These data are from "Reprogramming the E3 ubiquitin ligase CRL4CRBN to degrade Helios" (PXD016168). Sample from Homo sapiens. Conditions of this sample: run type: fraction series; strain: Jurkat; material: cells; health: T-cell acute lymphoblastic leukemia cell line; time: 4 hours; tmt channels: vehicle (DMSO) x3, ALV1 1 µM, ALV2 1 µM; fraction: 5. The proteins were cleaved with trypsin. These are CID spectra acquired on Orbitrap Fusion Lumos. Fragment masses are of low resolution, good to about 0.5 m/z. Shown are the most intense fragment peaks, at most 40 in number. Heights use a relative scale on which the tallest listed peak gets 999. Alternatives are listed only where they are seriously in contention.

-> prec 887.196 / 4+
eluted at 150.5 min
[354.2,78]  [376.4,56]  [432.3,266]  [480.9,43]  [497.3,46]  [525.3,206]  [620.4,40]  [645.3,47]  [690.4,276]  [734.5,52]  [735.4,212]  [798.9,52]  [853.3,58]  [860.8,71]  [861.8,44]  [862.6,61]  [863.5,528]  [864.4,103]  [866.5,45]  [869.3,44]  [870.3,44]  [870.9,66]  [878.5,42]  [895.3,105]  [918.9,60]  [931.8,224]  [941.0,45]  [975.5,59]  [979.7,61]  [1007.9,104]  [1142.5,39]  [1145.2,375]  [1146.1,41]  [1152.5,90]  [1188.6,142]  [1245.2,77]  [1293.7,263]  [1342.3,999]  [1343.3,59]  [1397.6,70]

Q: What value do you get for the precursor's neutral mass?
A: A neutral mass of 3544.755 Da follows from (m/z − 1.00728) × 4.

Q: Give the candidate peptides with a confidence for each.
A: {"(tmt)-TGHPLQPPLSPLELMEASEHGGC(cam)STPGC(cam)K(tmt)": 0.99}

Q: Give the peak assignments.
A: 432.3 b6++, 480.9 b7++, 497.3 a3, 525.3 b3, 645.3 y10++, 690.4 y4, 734.5 b12++, 735.4 b5, 853.3 y14++, 863.5 b6, 864.4 b6 M+1, 878.5 y6, 895.3 y23+++, 918.9 y15++, 931.8 y24-H2O+++, 1007.9 y26+++, 1145.2 y19++, 1152.5 y9, 1188.6 y20++ or b20-H2O++, 1245.2 y21++, 1293.7 y22++, 1342.3 y23++

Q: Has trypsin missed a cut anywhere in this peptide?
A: No, none.